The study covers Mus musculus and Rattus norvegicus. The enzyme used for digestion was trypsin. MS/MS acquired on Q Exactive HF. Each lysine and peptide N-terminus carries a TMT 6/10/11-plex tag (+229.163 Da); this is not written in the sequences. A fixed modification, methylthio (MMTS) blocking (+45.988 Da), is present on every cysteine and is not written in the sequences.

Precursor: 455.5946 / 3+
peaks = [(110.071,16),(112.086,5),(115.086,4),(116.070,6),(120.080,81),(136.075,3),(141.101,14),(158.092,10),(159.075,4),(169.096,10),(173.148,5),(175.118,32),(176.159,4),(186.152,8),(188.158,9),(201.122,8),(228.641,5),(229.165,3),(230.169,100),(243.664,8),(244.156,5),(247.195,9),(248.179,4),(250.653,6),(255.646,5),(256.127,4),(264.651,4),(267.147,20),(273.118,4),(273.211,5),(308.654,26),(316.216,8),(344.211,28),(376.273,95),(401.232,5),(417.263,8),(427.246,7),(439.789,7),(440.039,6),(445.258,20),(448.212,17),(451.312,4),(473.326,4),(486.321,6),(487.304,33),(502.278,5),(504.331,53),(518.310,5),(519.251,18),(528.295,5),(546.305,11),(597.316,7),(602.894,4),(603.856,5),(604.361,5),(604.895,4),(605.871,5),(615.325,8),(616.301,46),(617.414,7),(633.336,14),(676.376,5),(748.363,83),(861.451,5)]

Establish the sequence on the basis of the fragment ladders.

For precursor m/z 455.5946 and charge 3+: neutral mass 1363.762 Da.

y series, read from the C-terminus, beginning at water plus a proton (19.018):
y1 376.273: +357.255 = K(+229.16)
y2 504.331: +128.058 = Q
y3 617.414: +113.083 = L/I
Last y ion to whole peptide (MH+): 747.36 = a gap, not read here

b series from the N-terminal end, starting value H+ (1.007):
b1 344.211: +343.204 = N with the terminal +229.16
b2 445.258: +101.047 = T
b3 546.305: +101.047 = T
b4 633.336: +87.031 = S
b5 748.363: +115.027 = D
b6 861.451: +113.088 = L/I
Last b ion to MH+ minus water: 485.31 = a gap that fits K(+229.16) + Q (order open)

The sequence assigned to this spectrum is NTTSDLQK, and its computed mass is 1363.771 Da. Telling L from I takes more than these masses.

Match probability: 0.99
Interpreted peaks:
- intact tag, 230.169
- y1, 376.273
- b5, 748.363
- y2, 504.331
- y2-NH3, 487.304
- b1, 344.211
- b2, 445.258
- b4, 633.336
- b3, 546.305
- a1, 316.216
- b4-H2O, 615.325
- a2, 417.263
- y3, 617.414
- b2-H2O, 427.246
- y2-H2O, 486.321
- b6, 861.451
- y7-H2O^2+, 502.278
- y2-NH3^2+, 244.156
- a3, 518.310
- y5-H2O^2+, 401.232
- b3-H2O, 528.295